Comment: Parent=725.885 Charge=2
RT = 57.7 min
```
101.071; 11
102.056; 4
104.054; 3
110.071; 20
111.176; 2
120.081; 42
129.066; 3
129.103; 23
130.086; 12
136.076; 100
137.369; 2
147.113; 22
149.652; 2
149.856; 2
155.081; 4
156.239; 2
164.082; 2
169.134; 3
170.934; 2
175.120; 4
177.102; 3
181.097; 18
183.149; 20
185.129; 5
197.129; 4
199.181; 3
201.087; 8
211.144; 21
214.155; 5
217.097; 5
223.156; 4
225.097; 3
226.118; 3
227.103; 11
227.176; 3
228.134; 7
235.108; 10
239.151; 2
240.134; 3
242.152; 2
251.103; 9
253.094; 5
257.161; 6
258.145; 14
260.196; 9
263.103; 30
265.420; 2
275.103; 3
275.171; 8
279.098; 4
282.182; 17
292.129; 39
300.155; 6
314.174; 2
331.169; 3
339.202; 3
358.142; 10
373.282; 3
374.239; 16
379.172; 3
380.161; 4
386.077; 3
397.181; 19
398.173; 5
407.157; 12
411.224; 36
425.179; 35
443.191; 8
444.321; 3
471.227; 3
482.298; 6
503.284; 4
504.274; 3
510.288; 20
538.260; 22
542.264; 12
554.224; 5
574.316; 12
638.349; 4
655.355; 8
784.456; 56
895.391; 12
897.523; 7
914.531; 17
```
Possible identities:
- FDYQIPIAEVQK [0.99]
Formula: C68H103N15O20
Theoretical neutral mass: 1449.7504 Da
Share of listed intensity explained: 50%
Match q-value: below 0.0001
Order not fixed by the main ion series: F1-D2, Y3-Q4, P6-I7
Peak annotations:
* 101.071 = imm(Q)
* 102.056 = imm(E)
* 120.081 = imm(F)
* 129.103 = y1-H2O
* 130.086 = y1-NH3
* 136.076 = imm(Y)
* 147.113 = y1
* 235.108 = a2
* 257.161 = y2-H2O
* 258.145 = y2-NH3
* 263.103 = b2
* 275.171 = y2
* 282.182 = int PIA
* 300.155 = int AEV
* 339.202 = int QIP
* 374.239 = y3
* 398.173 = a3
* 407.157 = int DYQ
* 411.224 = int PIAE
* 503.284 = y4
* 554.224 = b4
* 574.316 = y5
* 638.349 = int PIAEVQ
* 784.456 = y7

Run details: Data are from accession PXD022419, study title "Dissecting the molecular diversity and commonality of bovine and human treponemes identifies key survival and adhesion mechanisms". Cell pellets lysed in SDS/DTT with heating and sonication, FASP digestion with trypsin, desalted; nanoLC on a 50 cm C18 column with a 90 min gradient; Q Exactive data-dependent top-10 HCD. The sample: material: cell pellet. Digestion of the proteins employed trypsin. Source instrument: Q Exactive.